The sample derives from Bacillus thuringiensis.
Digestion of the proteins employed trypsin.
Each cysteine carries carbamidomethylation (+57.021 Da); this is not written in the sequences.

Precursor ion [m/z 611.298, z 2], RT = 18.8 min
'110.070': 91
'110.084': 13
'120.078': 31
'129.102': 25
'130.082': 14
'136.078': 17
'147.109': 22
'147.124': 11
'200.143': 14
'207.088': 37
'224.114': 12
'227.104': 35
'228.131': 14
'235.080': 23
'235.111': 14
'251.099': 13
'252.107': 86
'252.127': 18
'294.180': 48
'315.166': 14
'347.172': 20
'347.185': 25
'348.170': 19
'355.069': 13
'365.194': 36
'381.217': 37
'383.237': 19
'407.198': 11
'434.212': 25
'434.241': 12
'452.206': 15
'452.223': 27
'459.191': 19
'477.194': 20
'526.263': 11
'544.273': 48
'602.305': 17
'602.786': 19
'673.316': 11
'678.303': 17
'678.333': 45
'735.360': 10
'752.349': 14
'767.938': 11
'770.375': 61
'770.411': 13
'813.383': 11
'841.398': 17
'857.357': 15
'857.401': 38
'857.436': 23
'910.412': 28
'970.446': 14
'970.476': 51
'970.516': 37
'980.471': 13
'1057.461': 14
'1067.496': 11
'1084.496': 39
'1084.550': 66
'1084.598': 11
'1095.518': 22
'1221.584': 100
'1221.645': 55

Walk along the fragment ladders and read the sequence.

Precursor m/z 611.298 at 2+ works out to 1220.581 Da neutral mass.

y series from the C-terminal end, starting value H2O + H+ (19.018):
y2 294.180: +275.162 = a gap that could be F + K
y3 381.217: +87.037 = S
y4 544.273: +163.056 = Y
y5 673.316: +129.043 = E
y6 770.375: +97.059 = P
y7 857.401: +87.026 = S
y8 970.476: +113.075 = L/I
Remaining mass between the last y ion and MH+: 251.11 = a gap that could be H + N

b ladder from the N-terminus, baseline proton = 1.007:
b2 252.107: +251.100 = a gap that could be H + N
b3 365.194: +113.087 = L/I
b4 452.223: +87.029 = S
b6 678.333: +226.110 = a gap that could be E + P
b7 841.398: +163.065 = Y
MH+ - H2O - last b ion: 362.18 = a gap of unknown composition

Reading, N- to C-terminus: {251.100}LSPEYS{275.162} (unresolved stretches are given as masses). L stands for leucine or isoleucine, which have the same mass.

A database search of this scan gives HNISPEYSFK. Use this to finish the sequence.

251.100 = HN (calculated 251.102)
275.162 = FK (calculated 275.163)
Whole peptide: calculated 1220.583 Da, measured 1220.581.

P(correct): 0.99
Assignments:
| m/z | ion |
|---|---|
| 1221.584 | precursor |
| 110.070 | immonium H |
| 252.107 | b2 |
| 1084.550 | y9 |
| 770.375 | y6 |
| 970.476 | y8 |
| 544.273 | y4 |
| 294.180 | y2 |
| 678.333 | b6 |
| 857.401 | y7 |
| 381.217 | y3 |
| 365.194 | b3 |
| 227.104 | int(PE) |
| 120.078 | immonium F |
| 910.412 | b8-H2O |
| 452.223 | b4 |
| 434.212 | b4-H2O |
| 129.102 | y1-H2O |
| 347.185 | b3-H2O |
| 235.080 | b2-NH3 |
| 477.194 | int(SPEY) |
| 348.170 | b3-NH3 |
| 602.786 | precursor-NH3^2 |
| 841.398 | b7 |
| 136.078 | immonium Y |
| 1057.461 | b9-H2O |
| 228.131 | int(NI) |
| 315.166 | int(NIS) |
| 752.349 | y6-H2O |
| 251.099 | int(YS) |
| 224.114 | a2 |
| 1067.496 | y9-NH3 |
| 673.316 | y5 |
| 526.263 | y4-H2O |
| 813.383 | a7 |